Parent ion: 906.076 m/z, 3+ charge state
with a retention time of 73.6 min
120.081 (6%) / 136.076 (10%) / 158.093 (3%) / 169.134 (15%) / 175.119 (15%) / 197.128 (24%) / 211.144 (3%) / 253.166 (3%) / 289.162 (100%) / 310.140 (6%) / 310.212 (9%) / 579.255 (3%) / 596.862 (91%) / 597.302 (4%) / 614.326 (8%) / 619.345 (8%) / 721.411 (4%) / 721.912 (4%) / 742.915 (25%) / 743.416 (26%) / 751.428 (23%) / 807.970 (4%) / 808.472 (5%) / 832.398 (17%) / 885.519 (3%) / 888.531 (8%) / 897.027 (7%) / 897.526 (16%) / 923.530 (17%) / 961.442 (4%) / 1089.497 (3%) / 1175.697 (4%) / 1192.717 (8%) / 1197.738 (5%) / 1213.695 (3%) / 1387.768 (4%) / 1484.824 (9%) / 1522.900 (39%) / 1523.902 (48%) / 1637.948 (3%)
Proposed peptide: MTPSAFFPSSYFTYQEPGVMSADR
Confidence in the match: 0.60
Ions assigned: immonium F = 120.081 | immonium Y = 136.076 | y1-NH3 = 158.093 | y1 = 175.119 | y5 = 579.255 | y8 = 832.398 | y9 = 961.442 | y10 = 1089.497

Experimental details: enzyme=trypsin. The fragmentation method was HCD.